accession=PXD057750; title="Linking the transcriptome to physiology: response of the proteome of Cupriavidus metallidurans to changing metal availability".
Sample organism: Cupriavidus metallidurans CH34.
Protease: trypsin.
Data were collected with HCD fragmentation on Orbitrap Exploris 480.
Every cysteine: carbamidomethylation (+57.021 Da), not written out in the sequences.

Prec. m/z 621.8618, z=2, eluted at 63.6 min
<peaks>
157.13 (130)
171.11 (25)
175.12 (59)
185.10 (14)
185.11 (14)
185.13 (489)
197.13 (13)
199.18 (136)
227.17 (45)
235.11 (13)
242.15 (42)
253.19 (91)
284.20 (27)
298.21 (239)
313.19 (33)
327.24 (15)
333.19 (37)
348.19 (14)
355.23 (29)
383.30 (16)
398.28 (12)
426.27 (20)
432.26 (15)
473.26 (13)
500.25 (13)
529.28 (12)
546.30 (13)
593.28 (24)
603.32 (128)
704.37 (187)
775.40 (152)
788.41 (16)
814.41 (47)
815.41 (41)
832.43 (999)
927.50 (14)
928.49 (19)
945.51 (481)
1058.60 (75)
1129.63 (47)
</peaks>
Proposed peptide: IAIIGATGNVGTR
Match probability: 0.99
Precursor error: -0.1 ppm | Share of listed intensity explained: 91% | Cleavages seen: 11 of 12 | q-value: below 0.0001 | Measured neutral mass: 1241.709 Da | Order taken from the database: G11-T12
Explained peaks: 157.13 = a2; 171.11 = int. IG; 175.12 = y1; 185.13 = b2; 199.18 = int. II-28; 227.17 = int. II; 242.15 = int. IGA; 284.20 = int. IIG; 298.21 = b3; 333.19 = y3; 355.23 = int. AIIG; 432.26 = y4; 473.26 = y10^2+; 529.28 = y5-17; 546.30 = y5; 603.32 = y6; 704.37 = y7; 775.40 = y8; 814.41 = y9-18; 815.41 = y9-17; 832.43 = y9; 927.50 = y10-18; 945.51 = y10; 1058.60 = y11; 1129.63 = y12